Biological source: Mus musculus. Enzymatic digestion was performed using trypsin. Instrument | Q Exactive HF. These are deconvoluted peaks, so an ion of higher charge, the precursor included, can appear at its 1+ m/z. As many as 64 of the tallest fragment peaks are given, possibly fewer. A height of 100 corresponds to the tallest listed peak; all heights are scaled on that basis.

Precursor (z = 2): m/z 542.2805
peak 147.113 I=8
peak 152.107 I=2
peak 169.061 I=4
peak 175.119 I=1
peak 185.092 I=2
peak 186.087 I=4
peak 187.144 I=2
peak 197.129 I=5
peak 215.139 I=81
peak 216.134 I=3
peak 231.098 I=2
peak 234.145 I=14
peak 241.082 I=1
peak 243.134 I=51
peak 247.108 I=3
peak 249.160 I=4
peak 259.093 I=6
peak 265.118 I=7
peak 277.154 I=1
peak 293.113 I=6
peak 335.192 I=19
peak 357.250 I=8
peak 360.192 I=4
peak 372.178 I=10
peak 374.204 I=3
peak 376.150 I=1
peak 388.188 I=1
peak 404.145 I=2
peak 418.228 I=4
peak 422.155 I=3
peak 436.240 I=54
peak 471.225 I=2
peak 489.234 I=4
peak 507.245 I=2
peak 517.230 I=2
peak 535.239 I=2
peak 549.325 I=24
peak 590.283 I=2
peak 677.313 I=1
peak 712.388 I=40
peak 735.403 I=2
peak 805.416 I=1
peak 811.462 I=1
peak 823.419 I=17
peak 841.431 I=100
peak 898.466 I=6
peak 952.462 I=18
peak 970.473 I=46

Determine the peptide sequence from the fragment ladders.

Precursor record: m/z 542.2805 | charge 2+ | neutral mass 1082.546 Da.

Reading the y ions from the C-terminus, with water plus a proton (19.018) as the start:
y1 147.113: +128.095 = K
y2 234.145: +87.032 = S
y3 335.192: +101.047 = T
y4 436.240: +101.048 = T
y5 549.325: +113.085 = L/I
y6 712.388: +163.063 = Y
y7 841.431: +129.043 = E
y8 970.473: +129.042 = E
Last y -> MH+ (whole peptide): 113.08 = L/I

In the b series, reading runs from the N-terminus and begins at a proton (1.007):
b2 243.134: +242.127 = maybe E + L/I, or K + N; order not shown
b3 372.178: +129.044 = E
b4 535.239: +163.061 = Y

The peptide LEEYITTSK is the match, with a theoretical mass of 1082.550 Da. These steps cannot tell L from I.

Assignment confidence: secure, 99%
Fragment annotation:
mz,ion
147.113,y1
215.139,a2
216.134,y2-H2O
231.098,internal EE-CO
234.145,y2
241.082,internal EE-H2O
243.134,b2
249.160,internal YI-CO
259.093,internal EE
265.118,internal EY-CO
277.154,internal YI
293.113,internal EY
335.192,y3
372.178,b3
404.145,internal EEY-H2O
418.228,y4-H2O
422.155,internal EEY
436.240,y4
507.245,a4
517.230,b4-H2O
535.239,b4
549.325,y5
712.388,y6
823.419,y7-H2O
841.431,y7
952.462,y8-H2O
970.473,y8